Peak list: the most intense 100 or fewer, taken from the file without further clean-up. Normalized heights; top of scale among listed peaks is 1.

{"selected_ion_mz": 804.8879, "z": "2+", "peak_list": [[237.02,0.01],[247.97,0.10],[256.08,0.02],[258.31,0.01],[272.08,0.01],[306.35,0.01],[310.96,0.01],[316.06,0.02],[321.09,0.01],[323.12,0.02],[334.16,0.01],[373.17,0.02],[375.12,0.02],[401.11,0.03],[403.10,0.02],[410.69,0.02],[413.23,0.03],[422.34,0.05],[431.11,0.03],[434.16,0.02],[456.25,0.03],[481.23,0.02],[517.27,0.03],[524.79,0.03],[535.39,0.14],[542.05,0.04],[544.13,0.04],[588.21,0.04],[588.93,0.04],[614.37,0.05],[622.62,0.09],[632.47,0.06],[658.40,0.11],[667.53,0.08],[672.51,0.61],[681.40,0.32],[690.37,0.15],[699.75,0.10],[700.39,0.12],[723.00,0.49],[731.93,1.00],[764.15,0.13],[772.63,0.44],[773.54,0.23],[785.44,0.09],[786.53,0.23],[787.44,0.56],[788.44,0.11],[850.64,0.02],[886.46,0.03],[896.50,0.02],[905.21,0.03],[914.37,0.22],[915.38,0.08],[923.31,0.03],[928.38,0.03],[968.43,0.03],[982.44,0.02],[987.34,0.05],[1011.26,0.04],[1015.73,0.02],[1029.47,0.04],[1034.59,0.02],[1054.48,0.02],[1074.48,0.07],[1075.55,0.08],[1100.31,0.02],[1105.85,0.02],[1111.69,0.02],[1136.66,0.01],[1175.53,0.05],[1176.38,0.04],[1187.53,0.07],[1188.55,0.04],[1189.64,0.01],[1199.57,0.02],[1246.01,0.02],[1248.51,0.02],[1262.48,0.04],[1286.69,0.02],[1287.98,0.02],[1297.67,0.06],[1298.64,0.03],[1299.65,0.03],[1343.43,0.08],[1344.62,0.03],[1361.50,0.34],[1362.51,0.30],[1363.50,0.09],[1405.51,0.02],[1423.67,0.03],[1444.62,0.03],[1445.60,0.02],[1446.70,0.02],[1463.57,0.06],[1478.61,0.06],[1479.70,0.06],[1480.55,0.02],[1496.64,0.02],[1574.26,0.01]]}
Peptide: KGHVLSYEGGM[+15.9949]SVTQ
Reliability: confident, 99%
Other possibilities: -
Formula: C68H109N19O24S
Calculated monoisotopic mass: 1607.7614 Da
Precursor mass error: -0.1 ppm
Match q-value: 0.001
Source protein: Nuclear receptor corepressor 2 (NCOR2, Q9Y618)
Position in protein: 1274-1288
Order not fixed by the main ion series: K1-G2, G9-M11, T14-Q15
Ion assignments: y2 = 247.97, b4 = 422.34, b5-H2O = 517.27, b5 = 535.39, b6 or b12-H2O++ = 622.62, b13-H2O++ = 672.51, b13++ = 681.40, b14-H2O++ = 723.00, b14++ or y14-H2O++ = 731.93, b7 = 785.44, a8 = 886.46, b8-H2O = 896.50, b8 = 914.37, b8 isotope = 915.38, y9 = 987.34, y10 = 1074.48, b11 = 1175.53, b11 isotope = 1176.38, y11 = 1187.53, y11 isotope = 1188.55, b12 = 1262.48, y12 = 1286.69, b13 = 1361.50, b13 isotope = 1362.51, y13 = 1423.67, b14-H2O = 1444.62, y14-NH3 = 1463.57

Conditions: The biological source of the sample is Homo sapiens. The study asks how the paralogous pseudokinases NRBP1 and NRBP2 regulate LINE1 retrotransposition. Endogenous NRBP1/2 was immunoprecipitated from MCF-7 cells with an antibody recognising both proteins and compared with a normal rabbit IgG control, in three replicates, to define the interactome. Recorded for this sample: strain: MCF-7; material: cells; extract: immunoprecipitate, in-gel trypsin digest. Enzymatic digestion was performed using trypsin. Fragment masses are of low resolution, good to about 0.5 m/z.